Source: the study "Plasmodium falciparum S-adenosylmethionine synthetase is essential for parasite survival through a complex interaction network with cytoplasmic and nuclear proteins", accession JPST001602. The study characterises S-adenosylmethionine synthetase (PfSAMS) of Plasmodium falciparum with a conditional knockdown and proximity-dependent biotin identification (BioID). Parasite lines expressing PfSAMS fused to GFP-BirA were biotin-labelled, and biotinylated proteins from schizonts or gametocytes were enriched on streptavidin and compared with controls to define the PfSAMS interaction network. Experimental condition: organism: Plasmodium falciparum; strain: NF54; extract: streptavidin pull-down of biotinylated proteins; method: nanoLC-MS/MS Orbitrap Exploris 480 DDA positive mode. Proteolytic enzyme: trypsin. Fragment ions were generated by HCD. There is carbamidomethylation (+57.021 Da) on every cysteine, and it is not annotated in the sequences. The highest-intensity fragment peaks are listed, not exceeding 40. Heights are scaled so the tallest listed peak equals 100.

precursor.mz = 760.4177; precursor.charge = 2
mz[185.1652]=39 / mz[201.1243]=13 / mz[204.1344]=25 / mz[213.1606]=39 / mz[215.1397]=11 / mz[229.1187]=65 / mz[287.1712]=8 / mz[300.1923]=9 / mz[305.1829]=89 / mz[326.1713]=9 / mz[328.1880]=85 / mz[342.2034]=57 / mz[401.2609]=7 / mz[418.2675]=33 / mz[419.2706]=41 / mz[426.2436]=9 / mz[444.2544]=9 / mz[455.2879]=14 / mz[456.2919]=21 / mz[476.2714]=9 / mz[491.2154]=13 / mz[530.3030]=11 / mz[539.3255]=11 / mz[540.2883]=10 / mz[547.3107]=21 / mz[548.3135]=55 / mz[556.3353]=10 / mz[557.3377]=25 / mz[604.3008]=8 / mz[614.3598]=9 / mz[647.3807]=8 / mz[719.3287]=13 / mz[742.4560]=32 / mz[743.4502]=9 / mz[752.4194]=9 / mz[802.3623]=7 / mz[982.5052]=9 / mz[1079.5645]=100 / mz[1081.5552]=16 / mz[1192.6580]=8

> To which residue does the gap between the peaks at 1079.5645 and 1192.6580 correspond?
The gap amounts to 113.0935; the matching residue is leucine or isoleucine (L/I) at residue mass 113.0841.

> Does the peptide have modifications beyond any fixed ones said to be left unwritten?
No modification to report.

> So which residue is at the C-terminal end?
It is lysine (K).

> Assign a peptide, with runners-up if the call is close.
1. IDVIPTEYIDTIK | almost certain

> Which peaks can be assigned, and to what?
y9 at 1079.5645; b3 at 328.1880; b2 at 229.1187; internal-PTEYID at 719.3287; internal-PTEY at 491.2154; a2 at 201.1243; y9 2+ at 540.2883; y6 at 752.4194; y4 at 476.2714; y8 at 982.5052; a3 at 300.1923; internal-PTEYI at 604.3008; y10 at 1192.6580

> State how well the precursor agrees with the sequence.
The deviation from the calculated m/z of 760.4163 is +1.8 ppm.

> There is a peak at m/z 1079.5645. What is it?
Identity of m/z 1079.5645: y9 - the last 9 residues (PTEYIDTIK), charge 1+.

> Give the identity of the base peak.
m/z 1079.5645 is assigned as y9, that is, the last 9 residues (PTEYIDTIK), charge 1+.

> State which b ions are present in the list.
b2 and b3.